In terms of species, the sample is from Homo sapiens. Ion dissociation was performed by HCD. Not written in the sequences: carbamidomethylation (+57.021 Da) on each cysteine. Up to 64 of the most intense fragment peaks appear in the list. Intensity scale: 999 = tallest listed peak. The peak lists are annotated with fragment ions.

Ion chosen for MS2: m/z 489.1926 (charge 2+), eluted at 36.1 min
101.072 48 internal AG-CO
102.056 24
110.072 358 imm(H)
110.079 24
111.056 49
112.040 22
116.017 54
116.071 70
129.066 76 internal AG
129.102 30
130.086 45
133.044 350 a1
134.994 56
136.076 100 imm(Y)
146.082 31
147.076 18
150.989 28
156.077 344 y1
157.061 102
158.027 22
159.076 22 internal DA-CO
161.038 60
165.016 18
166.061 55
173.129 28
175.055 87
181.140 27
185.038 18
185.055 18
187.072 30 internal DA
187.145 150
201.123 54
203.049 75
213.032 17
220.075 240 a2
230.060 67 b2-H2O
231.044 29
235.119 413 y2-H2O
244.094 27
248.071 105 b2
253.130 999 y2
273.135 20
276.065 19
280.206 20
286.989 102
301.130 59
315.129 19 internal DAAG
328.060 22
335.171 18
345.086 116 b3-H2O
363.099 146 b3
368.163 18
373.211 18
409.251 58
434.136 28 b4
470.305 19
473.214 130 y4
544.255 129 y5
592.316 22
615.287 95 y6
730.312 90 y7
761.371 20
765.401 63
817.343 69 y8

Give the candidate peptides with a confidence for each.
CSDAAGYPH (0.99)

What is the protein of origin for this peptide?
Poly(rC)-binding protein 1 (PCBP1, Q15365), residues 201 to 209.

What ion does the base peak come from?
The ion at m/z 253.130 is y2, corresponding to the last 2 residues (PH), charge 1+.